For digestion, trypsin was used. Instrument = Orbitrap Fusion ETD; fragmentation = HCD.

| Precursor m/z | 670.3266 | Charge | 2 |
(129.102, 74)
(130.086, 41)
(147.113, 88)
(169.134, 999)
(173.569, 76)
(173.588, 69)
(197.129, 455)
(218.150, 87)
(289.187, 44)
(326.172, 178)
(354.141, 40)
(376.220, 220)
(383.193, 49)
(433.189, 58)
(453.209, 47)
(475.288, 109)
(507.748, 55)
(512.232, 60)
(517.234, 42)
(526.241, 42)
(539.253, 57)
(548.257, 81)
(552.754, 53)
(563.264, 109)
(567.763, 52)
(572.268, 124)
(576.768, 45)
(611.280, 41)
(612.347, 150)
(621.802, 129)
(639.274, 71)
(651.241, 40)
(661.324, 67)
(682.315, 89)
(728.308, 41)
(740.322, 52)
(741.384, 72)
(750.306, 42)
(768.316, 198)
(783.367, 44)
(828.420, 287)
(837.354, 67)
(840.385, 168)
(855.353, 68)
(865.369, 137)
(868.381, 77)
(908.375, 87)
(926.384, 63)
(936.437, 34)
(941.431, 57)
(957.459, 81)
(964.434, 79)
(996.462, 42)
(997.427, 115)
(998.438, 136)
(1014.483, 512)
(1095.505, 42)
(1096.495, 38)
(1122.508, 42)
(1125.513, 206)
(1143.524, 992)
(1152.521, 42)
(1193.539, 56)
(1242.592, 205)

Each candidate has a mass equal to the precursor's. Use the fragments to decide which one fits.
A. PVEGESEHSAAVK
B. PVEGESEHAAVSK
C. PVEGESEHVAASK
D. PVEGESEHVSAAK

D = PVEGESEHVSAAK. Matched b and y fragment ions: 20 for A, 20 for B, 22 for C and 26 for D.

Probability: 0.99
Explained peaks: 129.102 -> y1-H2O, 130.086 -> y1-NH3, 147.113 -> y1, 169.134 -> a2, 197.129 -> b2, 218.150 -> y2, 289.187 -> y3, 326.172 -> b3, 354.141 -> internal-SEH, 376.220 -> y4, 383.193 -> b4, 433.189 -> b8(2+), 453.209 -> internal-SEHV, 475.288 -> y5, 507.748 -> y10(2+), 512.232 -> b5, 517.234 -> b10-H2O(2+), 526.241 -> b10(2+), 552.754 -> b11-H2O(2+), 563.264 -> y11-H2O(2+), 572.268 -> y11(2+), 612.347 -> y6, 621.802 -> y12(2+), 661.324 -> prec-H2O(2+), 728.308 -> b7, 741.384 -> y7, 828.420 -> y8, 865.369 -> b8, 936.437 -> a9, 957.459 -> y9, 964.434 -> b9, 996.462 -> y10-H2O, 1014.483 -> y10, 1122.508 -> b11, 1125.513 -> y11-H2O, 1143.524 -> y11, 1193.539 -> b12, 1242.592 -> y12